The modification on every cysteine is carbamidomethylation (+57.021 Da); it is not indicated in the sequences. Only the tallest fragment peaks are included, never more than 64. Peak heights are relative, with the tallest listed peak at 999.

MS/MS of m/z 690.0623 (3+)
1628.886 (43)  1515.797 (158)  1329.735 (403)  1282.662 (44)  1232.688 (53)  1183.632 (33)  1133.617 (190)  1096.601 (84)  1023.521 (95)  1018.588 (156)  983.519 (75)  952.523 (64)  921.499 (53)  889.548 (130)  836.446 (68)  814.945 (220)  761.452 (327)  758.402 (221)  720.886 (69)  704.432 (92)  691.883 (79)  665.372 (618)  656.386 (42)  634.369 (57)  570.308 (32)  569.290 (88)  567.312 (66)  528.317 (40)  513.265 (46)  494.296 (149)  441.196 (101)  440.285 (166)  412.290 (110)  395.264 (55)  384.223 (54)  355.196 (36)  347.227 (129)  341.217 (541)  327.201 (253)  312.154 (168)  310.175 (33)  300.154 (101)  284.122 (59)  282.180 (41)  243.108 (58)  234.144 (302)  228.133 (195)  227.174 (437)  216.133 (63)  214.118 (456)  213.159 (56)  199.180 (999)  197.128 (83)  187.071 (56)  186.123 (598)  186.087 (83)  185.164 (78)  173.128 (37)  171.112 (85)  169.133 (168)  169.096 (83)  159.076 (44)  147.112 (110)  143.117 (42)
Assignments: 143.117: internal IG-CO | 147.112: y1 | 159.076: internal GE-CO | 169.133: internal PV-CO | 171.112: internal IG | 185.164: internal VI-CO | 186.123: internal KG | 187.071: internal GE | 197.128: internal PV | 199.180: a2 | 213.159: internal VI | 214.118: internal NV | 216.133: y2-H2O | 227.174: b2 | 228.133: internal IN | 234.144: y2 | 284.122: internal GEP | 300.154: internal IGE | 312.154: internal PVD | 327.201: internal INV | 341.217: b3 | 347.227: y3 | 384.223: internal NVIG | 412.290: a4 | 440.285: b4 | 441.196: internal EPVD | 494.296: y4 | 567.312: y10++ | 569.290: internal PVDEK | 665.372: y12++ | 704.432: y6 | 720.886: y13-H2O++ | 758.402: y14++ | 761.452: y7 | 814.945: y15++ | 889.548: y8 | 921.499: y17++ | 952.523: b18-H2O++ | 1018.588: y9 | 1133.617: y10 | 1232.688: y11 | 1329.735: y12 | 1515.797: y14 | 1628.886: y15
Best match: IINVIGEPVDEKGPIFLSK [99%]
Calculated monoisotopic mass: 2067.1616 Da
Error: +1.7 ppm
Matched intensity: 88%
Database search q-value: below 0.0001
Protein: ATP synthase subunit beta (atpB, B7FS46)
Residues: 111-129
Species: Phaeodactylum tricornutum
Residues whose order the peaks leave open: G6-E7, P14-I15

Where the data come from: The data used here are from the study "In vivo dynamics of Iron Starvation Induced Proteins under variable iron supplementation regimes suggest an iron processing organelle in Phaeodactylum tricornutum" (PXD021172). The sample was sourced from Phaeodactylum tricornutum. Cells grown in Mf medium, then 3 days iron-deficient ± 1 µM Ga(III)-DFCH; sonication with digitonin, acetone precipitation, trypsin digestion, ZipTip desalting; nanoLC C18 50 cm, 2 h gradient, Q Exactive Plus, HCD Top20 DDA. The protease used was trypsin. Analysis was carried out on Q Exactive Plus.